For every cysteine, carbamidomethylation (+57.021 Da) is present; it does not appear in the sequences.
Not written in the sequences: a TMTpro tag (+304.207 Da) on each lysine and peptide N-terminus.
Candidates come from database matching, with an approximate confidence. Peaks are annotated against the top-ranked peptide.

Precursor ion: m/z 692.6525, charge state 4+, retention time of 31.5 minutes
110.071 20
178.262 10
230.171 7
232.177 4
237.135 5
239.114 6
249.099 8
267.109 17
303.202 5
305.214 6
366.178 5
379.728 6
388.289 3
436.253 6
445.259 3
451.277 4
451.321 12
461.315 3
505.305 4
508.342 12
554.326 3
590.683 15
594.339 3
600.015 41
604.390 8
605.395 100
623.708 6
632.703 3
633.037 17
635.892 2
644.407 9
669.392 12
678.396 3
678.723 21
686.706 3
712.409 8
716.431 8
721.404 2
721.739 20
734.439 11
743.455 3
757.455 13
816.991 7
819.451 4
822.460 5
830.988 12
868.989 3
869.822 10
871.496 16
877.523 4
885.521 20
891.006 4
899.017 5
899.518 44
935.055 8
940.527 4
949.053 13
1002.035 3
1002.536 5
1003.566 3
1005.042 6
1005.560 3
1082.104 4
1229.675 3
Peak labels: 451.321: y1 +K | 508.342: y2 +G | 605.395: y3 +P | 303.202: y3^2 | 734.439: y4 +E | 871.496: y5 +H | 436.253: y5^2 | 461.315: b1 +R | 379.728: b4^2 +APE | 644.407: b6^2 +PK | 757.455: b8^2 +PE | 505.305: b8^3 | 830.988: b9^2 +F | 554.326: b9^3 | 899.518: b10^2 +H | 600.015: b10^3 | 949.053: b11^2 +V | 633.037: b11^3 | 678.723: b12^3 +H | 1082.104: b13^2 +E | 721.739: b13^3 | 716.431: y4-H2O | 635.892: b6-NH3^2 | 891.006: b10-NH3^2 | 237.135: HV internal | 239.114: HE-CO internal | 249.099: HE-H2O internal | 267.109: HE internal | 366.178: VHE internal | 110.071: H immonium | 305.214: whole tag
Candidate peptides: {"RAPEPKPEFHVHEPGK": "very strong, 99%"}
Modifications: only the fixed ones
Chemical formula: C108[13C]21H202N28[15N]6O32
Precursor mass error: +2.1 ppm
Share of listed intensity explained: 70%
Bonds covered: 11 of 15
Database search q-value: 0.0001

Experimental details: Origin (species): Mus musculus. The digest was prepared with trypsin. Instrument: Orbitrap Fusion Lumos, HCD.